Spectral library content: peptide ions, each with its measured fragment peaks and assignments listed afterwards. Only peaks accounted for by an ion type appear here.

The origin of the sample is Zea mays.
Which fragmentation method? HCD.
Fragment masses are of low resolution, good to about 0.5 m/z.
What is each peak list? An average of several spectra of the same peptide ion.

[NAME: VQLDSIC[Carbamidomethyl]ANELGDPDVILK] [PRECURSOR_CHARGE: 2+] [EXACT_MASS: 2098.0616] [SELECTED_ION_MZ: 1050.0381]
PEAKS
147.2,9(y(1)) 211.2,13(b(2)-NH3) 228.2,43(b(2))
260.2,16(y(2)) 341.3,10(b(3)) 373.3,14(y(3))
456.3,12(b(4)) 472.4,16(y(4)) 525.3,8(b(5)-H2O)
543.4,9(b(5)) 684.5,100(y(6)) 685.5,21(y(6) 13C)
799.6,8(y(7)) 856.6,32(y(8)) 857.5,8(y(8) 13C)
969.6,24(y(9)) 970.6,8(y(9) 13C) 1098.7,11(y(10))
1212.7,21(y(11)) 1213.7,8(y(11) 13C) 1283.8,19(y(12))
1284.7,9(y(12) 13C) 1443.8,38(y(13)) 1444.8,19(y(13) 13C)
1556.9,9(y(14)) 1643.9,7(y(15))
END
Confidence: 99%

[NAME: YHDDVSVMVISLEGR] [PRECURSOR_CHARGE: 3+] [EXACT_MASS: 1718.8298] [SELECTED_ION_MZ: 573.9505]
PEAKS
136.0,65(imm Y) 175.2,26(y(1)) 232.2,20(y(2))
474.4,27(y(4)) 561.4,100(y(5)) 674.5,75(y(6))
699.4,68(b(6)-H2O) 700.4,22(b(6)-H2O 13C) 717.4,22(b(6))
773.5,39(y(7)) 816.5,46(b(7)) 904.5,22(y(8))
947.5,39(b(8)) 1046.5,21(b(9))
END
Confidence: 99%